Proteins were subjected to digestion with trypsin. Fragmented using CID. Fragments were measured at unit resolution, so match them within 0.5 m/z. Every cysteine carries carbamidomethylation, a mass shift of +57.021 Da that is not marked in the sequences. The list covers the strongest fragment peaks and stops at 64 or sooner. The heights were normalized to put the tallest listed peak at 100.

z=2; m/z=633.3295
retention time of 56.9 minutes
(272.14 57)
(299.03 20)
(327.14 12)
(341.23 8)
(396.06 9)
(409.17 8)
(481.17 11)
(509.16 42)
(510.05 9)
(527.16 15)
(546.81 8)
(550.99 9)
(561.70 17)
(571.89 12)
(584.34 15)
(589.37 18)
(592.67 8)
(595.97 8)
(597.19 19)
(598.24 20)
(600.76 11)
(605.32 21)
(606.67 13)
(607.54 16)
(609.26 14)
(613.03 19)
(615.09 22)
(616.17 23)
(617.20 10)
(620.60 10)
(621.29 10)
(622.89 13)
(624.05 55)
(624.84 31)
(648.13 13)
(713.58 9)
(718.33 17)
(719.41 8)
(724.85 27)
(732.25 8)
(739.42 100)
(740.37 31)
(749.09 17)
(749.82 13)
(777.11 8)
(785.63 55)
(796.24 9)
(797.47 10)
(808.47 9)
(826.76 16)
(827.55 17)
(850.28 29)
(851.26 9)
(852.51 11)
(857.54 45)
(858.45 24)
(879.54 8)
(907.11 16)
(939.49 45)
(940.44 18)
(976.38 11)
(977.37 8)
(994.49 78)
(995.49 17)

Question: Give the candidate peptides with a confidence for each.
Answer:
- YYSLPALADPR - near certain

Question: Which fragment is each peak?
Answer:
- y2, 272.14
- a2, 299.03
- b2, 327.14
- b3-H2O, 396.06
- b4-H2O, 509.16
- b4-H2O isotope, 510.05
- b4, 527.16
- parent-H2O^2, 624.05
- y7, 739.42
- y7 isotope, 740.37
- b7, 808.47
- y8, 852.51
- b8, 879.54
- y9, 939.49
- y9 isotope, 940.44
- b9-H2O, 976.38
- b9-H2O isotope, 977.37
- b9, 994.49
- b9 isotope, 995.49

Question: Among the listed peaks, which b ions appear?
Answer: b2, b4, b7, b8 and b9.

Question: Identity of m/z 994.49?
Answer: The peak at m/z 994.49 comes from b9, that is, the first 9 residues (YYSLPALAD), charge 1+.